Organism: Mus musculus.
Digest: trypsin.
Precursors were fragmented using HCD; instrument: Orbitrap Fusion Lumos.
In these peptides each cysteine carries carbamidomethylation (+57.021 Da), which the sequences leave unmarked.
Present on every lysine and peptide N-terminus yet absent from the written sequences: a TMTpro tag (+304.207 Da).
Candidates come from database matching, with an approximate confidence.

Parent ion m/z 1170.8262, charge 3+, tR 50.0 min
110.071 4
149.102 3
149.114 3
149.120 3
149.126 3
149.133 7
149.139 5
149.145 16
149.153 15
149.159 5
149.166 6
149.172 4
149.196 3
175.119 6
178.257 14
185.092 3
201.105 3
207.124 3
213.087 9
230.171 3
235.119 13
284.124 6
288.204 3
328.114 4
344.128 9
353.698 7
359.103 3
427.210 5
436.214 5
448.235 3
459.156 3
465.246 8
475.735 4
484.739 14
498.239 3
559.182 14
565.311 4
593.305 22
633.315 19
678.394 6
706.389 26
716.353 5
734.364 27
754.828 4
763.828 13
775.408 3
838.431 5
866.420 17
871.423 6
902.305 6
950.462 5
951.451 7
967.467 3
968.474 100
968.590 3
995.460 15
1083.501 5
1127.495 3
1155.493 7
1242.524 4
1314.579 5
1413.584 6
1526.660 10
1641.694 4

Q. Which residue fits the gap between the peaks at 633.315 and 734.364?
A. The gap equals 101.049 and corresponds to threonine (T), which has a residue mass of 101.048.

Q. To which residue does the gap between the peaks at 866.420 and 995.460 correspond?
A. gap=129.040; residue=glutamate (E); residue mass=129.043

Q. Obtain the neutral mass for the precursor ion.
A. The expression (m/z − 1.00728) × 3 evaluates to 3509.457 Da.

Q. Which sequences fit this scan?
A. CQLCECSGNIDPMDPDACDPHTGQCLR (secure)

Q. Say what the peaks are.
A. 175.119 [y1], 288.204 [y2], 448.235 [y3], 633.315 [y5], 734.364 [y6], 871.423 [y7], 436.214 [y7^2], 968.474 [y8], 484.739 [y8^2], 1083.501 [y9], 1314.579 [y11], 763.828 [y13^2], 465.246 [b1], 593.305 [b2], 706.389 [b3], 866.420 [b4], 995.460 [b5], 1155.493 [b6], 1242.524 [b7], 1413.584 [b9], 1641.694 [b11], 716.353 [y6-H2O], 427.210 [y7-H2O^2], 950.462 [y8-H2O], 951.451 [y8-NH3], 475.735 [y8-H2O^2], 754.828 [y13-H2O^2], 565.311 [a2], 678.394 [a3], 967.467 [a5], 1127.495 [a6], 185.092 [internal DP-CO], 207.124 [internal PH-CO], 213.087 [internal DP], 235.119 [internal PH], 284.124 [internal PDA], 328.114 [internal DPD], 344.128 [internal DPM], 459.156 [internal DPMD], 559.182 [internal PDACD], 110.071 [immonium H]

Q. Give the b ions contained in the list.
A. b1, b2, b3, b4, b5, b6, b7, b9 and b11.

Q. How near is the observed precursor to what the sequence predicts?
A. The expected m/z is 1170.8247, making the error +1.3 ppm.

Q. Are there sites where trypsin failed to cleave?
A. No, none.

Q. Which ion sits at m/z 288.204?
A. Ion: y2. m/z: 288.204. Corresponds to the last 2 residues (LR), charge 1+.